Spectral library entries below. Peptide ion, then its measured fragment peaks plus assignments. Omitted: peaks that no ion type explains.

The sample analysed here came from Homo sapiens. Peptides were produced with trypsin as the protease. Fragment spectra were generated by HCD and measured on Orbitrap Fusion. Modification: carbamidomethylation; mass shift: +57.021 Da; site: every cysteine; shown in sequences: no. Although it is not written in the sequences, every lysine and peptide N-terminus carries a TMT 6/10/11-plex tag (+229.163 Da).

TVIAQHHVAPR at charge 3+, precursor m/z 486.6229
1. 101.071 3% (immonium Q)
2. 110.071 100% (immonium H)
3. 112.087 4% (immonium R-NH3)
4. 158.093 4% (y1-NH3)
5. 175.119 18% (y1)
6. 209.140 7% (internal HV-CO)
7. 230.170 19% (cleaved tag)
8. 237.134 8% (internal HV)
9. 255.145 15% (y2-NH3)
10. 272.172 10% (y2)
11. 275.125 4% (internal HH)
12. 290.172 38% (y5(2+))
13. 308.172 3% (internal HVA)
14. 326.183 4% (y3-NH3)
15. 331.218 8% (b1)
16. 343.208 34% (y3)
17. 358.701 17% (y6(2+))
18. 402.291 3% (a2)
19. 430.286 25% (b2)
20. 440.265 10% (b6(2+))
21. 442.277 78% (y4)
22. 480.619 3% (p-H2O(3+))
23. 480.948 9% (p-NH3(3+))
24. 500.284 3% (b7-NH3(2+))
25. 508.795 13% (b7(2+))
26. 515.375 5% (a3)
27. 543.370 32% (b3)
28. 558.331 6% (b8(2+))
29. 562.311 3% (y5-NH3)
30. 579.336 77% (y5)
31. 586.412 4% (a4)
32. 593.848 6% (b9(2+))
33. 614.407 48% (b4)
34. 714.472 14% (a5)
35. 716.396 23% (y6)
36. 742.466 78% (b5)
37. 844.454 7% (y7)
38. 851.533 9% (a6)
39. 862.502 4% (b6-NH3)
40. 879.526 24% (b6)
41. 915.492 8% (y8)
42. 1028.571 3% (y9)
Chance of being right: 99%